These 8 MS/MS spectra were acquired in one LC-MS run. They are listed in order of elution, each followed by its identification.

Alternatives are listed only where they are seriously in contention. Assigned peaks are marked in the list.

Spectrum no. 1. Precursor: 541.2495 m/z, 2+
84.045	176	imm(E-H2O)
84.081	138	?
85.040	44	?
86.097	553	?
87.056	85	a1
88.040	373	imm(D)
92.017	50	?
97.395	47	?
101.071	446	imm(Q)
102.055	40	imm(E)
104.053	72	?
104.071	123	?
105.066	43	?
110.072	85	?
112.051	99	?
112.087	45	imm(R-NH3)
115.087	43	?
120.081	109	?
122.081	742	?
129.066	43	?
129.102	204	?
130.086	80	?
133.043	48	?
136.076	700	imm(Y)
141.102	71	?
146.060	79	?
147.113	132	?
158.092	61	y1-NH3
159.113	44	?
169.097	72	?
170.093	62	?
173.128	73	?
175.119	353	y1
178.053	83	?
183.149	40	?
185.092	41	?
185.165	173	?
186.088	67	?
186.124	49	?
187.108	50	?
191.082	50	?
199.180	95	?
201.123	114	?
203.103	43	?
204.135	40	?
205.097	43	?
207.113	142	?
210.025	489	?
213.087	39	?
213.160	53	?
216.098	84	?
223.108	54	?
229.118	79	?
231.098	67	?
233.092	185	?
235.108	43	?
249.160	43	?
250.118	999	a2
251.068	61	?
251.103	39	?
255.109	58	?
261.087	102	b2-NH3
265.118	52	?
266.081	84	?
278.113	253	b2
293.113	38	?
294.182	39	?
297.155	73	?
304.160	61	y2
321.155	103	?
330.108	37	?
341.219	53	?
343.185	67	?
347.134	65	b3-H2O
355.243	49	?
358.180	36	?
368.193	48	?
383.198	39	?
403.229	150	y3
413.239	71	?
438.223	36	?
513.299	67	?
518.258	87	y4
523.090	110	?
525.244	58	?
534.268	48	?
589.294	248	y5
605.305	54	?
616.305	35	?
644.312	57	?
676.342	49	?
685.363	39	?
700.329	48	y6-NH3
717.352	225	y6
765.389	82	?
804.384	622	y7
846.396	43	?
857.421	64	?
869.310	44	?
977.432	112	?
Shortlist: {"NYSQADVER": "confident"}
Precursor error: +0.8 ppm; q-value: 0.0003; Protein: isocitrate lyase (PLOB_00011251, A0ABN8NG11); Location: 14-22

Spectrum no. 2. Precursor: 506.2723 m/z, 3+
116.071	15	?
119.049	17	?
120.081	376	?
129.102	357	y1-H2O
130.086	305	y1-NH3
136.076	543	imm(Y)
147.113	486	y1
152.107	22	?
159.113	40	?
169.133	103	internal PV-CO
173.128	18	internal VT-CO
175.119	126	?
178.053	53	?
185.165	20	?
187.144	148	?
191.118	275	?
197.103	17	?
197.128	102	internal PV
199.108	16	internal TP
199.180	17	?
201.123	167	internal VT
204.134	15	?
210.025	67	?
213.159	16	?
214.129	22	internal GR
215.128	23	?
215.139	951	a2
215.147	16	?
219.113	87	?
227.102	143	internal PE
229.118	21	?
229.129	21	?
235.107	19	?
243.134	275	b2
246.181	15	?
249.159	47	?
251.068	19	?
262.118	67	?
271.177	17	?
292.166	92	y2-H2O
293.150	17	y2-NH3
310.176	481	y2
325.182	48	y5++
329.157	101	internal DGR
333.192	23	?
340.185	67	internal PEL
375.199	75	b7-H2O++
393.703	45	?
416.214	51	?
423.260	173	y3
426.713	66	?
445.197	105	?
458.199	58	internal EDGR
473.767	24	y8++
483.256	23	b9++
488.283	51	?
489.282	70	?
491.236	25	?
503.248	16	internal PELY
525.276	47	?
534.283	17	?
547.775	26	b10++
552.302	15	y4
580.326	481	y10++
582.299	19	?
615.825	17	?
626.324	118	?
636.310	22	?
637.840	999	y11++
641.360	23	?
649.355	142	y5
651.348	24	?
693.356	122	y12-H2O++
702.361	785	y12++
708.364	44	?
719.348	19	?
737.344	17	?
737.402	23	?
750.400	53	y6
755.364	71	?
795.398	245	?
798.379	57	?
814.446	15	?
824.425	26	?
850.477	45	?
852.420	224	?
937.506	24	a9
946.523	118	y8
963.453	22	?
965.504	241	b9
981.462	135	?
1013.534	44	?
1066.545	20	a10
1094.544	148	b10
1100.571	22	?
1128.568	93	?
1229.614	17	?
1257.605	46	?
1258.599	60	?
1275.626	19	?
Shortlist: {"LEDGRPVTPELYK": "confident"}
Precursor error: +1.2 ppm; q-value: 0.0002; Protein: malate synthase (PLOB_00011250, A0ABN8NE46); Location: 463-475

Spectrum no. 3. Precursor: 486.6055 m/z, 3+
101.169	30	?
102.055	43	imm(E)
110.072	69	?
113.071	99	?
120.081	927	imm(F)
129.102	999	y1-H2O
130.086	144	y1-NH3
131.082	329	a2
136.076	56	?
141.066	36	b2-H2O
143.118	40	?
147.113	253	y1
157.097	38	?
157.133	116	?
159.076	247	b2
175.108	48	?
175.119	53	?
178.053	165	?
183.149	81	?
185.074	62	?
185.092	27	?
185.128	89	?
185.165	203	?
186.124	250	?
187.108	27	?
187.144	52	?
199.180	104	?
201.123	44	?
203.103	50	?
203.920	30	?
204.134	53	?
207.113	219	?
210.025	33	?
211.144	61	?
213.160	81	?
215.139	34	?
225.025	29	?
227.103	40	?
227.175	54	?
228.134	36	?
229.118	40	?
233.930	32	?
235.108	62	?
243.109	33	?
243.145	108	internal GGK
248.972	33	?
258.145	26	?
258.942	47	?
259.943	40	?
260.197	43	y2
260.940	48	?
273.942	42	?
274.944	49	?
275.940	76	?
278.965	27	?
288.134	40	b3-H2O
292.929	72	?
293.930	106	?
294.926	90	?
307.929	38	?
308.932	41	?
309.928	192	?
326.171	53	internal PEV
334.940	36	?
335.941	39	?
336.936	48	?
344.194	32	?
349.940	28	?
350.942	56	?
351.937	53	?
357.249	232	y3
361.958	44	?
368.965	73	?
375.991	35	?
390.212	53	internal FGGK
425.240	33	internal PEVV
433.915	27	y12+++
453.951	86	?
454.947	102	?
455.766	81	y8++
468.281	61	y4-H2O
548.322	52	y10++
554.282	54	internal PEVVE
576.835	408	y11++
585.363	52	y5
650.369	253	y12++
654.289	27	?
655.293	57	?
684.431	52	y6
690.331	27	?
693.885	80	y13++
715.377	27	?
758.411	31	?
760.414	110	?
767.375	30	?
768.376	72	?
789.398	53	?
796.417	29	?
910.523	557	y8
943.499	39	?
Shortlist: {"ASFGGKPEVVEPIK": "confident"}
Precursor error: +1.4 ppm; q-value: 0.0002; Protein: Neurexin-4 (PLOB_00044579, A0ABN8PK57); Location: 987-1000

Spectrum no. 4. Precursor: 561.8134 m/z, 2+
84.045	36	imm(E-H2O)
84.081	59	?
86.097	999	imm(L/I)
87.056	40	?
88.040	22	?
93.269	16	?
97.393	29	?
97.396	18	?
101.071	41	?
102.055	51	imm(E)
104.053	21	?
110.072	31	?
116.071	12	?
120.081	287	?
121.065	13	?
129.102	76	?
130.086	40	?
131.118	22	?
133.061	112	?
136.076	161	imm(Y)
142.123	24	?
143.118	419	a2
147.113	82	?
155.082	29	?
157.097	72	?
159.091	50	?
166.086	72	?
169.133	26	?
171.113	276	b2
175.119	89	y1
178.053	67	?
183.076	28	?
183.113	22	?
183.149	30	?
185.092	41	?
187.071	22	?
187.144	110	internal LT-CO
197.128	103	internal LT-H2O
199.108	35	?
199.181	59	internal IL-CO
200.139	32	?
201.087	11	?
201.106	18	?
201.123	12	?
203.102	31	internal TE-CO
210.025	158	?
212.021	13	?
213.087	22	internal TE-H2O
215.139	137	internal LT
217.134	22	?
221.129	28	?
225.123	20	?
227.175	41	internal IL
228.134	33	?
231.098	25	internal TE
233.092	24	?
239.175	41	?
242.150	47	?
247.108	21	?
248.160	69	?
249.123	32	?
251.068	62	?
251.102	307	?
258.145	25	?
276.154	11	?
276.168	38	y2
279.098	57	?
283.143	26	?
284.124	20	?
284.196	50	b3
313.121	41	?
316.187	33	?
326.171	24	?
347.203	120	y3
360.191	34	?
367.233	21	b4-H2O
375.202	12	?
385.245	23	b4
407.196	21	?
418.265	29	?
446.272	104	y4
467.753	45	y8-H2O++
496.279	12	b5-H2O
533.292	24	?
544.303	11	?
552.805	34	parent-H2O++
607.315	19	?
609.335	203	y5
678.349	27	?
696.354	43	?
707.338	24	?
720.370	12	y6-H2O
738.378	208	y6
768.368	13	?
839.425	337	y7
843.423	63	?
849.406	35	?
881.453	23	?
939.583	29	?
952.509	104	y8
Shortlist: {"GILTEYVATR": "confident"}
Precursor error: +3.7 ppm; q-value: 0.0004; Protein: Mitogen-activated protein kinase (PLOB_00002442, A0ABN8Q5V5); Location: 179-188
Probably co-isolated: DYFYDGITK/2 at m/z 561.26, with 147.11 y1 | 248.16 y2 | 279.10 b2 | 418.27 y4 | 533.29 y5 | 696.35 y6 | 843.42 y7

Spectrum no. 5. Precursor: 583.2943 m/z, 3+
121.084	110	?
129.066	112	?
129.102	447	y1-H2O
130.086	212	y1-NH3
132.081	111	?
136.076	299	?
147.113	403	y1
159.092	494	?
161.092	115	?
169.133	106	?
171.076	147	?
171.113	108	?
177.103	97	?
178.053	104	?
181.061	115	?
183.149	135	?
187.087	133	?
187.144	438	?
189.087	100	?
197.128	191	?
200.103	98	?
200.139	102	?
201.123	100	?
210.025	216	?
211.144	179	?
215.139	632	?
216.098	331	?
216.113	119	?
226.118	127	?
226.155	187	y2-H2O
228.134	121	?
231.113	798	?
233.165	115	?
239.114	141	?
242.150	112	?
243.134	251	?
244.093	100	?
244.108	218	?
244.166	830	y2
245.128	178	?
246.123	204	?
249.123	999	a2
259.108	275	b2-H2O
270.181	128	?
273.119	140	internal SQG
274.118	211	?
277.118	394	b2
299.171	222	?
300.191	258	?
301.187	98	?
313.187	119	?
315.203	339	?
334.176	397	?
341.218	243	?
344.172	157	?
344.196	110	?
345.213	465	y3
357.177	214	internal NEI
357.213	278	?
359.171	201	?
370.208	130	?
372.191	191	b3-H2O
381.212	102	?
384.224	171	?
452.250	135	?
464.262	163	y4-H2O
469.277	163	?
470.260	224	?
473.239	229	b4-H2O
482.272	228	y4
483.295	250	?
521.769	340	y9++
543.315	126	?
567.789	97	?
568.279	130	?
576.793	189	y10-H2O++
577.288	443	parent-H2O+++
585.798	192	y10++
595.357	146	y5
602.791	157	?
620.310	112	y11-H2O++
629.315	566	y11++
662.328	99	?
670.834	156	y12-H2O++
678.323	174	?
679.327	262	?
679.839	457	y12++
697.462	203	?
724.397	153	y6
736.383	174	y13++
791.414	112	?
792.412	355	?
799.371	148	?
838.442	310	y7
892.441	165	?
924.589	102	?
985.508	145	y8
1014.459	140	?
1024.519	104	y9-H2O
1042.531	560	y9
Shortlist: {"EFLTSQGFNEIHTPK": "confident"}
Precursor error: +1.9 ppm; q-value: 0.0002; Protein: Aspartate--tRNA ligase, cytoplasmic (PLOB_00044549, A0ABN8PK44); Location: 279-293

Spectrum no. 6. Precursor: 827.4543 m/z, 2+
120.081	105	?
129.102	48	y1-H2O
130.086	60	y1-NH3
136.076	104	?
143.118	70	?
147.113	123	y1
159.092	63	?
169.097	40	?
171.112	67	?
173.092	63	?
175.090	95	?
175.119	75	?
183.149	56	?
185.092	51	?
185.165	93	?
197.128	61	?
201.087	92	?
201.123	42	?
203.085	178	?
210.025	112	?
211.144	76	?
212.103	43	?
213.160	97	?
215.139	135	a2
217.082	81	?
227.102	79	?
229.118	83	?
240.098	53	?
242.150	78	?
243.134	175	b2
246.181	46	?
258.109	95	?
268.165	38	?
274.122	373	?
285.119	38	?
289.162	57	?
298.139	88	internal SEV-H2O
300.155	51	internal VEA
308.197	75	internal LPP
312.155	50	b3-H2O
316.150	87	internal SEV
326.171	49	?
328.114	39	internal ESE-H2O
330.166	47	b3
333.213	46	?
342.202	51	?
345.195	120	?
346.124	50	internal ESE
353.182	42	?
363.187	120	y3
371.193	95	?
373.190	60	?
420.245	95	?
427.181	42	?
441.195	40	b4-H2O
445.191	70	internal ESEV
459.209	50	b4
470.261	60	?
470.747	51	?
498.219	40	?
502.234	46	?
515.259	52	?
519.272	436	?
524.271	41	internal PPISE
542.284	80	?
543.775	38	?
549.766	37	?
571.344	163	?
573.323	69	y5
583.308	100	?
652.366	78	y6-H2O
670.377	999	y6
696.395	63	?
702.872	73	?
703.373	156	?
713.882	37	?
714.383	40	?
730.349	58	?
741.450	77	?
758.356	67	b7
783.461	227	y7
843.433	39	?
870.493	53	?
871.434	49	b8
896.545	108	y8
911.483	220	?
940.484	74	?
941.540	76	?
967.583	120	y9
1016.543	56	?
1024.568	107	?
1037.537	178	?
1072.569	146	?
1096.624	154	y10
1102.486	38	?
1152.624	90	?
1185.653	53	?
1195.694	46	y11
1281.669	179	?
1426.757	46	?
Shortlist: {"IESEVEALLPPISEK": "confident"}
Precursor error: +4.1 ppm; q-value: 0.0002

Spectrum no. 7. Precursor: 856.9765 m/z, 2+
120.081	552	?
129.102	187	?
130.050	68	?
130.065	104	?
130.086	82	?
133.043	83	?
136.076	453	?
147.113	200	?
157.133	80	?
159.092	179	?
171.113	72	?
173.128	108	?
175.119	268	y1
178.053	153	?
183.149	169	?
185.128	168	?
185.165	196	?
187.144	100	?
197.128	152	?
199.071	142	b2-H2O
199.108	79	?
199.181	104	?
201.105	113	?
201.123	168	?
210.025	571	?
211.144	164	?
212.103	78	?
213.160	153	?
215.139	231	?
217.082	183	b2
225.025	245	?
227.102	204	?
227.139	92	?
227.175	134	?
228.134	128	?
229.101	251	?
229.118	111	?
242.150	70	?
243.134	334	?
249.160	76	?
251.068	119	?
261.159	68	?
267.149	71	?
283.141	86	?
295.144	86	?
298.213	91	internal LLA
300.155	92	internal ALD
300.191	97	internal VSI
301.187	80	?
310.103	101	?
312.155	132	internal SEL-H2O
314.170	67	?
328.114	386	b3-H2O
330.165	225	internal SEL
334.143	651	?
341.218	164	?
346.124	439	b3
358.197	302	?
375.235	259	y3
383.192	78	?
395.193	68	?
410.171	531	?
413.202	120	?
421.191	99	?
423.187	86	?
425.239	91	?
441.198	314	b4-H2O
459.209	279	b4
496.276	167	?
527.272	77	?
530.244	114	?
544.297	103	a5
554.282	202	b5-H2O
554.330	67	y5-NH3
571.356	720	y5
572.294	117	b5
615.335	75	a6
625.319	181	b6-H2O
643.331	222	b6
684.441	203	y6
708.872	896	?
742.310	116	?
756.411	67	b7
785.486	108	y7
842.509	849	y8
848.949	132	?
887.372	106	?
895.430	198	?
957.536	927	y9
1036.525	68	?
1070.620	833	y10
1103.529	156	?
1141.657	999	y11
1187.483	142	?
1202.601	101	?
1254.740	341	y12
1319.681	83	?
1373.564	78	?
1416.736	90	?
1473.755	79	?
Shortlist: {"ESELLALDGTLPVSIR": "confident"}
Precursor error: +1.7 ppm; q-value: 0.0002; Protein: UEV domain-containing protein (PLOB_00008076, A0ABN8QM35); Location: 48-63

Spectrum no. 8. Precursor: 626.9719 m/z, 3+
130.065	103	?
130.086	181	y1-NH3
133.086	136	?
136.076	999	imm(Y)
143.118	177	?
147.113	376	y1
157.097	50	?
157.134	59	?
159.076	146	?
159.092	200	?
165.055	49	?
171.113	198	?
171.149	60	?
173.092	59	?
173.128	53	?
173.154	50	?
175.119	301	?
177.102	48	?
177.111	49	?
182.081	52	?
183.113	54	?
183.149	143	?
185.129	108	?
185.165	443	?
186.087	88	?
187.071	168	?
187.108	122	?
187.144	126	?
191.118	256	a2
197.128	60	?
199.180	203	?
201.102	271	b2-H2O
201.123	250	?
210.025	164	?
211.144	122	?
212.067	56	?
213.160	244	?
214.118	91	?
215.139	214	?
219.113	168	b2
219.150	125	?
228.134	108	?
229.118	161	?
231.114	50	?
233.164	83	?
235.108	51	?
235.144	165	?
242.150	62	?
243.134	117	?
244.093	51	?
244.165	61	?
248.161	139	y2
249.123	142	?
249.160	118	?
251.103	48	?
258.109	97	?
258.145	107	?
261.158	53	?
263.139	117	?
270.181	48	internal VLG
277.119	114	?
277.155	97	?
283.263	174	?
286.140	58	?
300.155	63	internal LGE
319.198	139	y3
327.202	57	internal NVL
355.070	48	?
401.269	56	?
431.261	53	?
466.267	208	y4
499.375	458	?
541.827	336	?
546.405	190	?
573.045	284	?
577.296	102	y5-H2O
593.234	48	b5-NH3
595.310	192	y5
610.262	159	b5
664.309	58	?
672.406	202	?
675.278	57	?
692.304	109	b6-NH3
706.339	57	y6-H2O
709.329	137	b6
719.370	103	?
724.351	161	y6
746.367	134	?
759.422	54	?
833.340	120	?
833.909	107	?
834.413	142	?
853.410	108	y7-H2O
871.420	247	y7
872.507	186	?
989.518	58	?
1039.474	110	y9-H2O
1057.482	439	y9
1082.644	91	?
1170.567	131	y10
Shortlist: {"AFYNNVLGEFEEFATK": "confident"}
Precursor error: +5.5 ppm; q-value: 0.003; Protein: Ornithine aminotransferase (PLOB_00032001, A0ABN8NYW0); Location: 104-119

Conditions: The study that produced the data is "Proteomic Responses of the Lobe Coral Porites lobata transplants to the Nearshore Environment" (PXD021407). The sample comes from Porites lobata. Experimental condition: material: coral fragment; extract: host S9 post-mitochondrial protein fraction, tryptic digest. Enzymatic digestion was performed using trypsin. Which instrument and fragmentation? Q Exactive and HCD.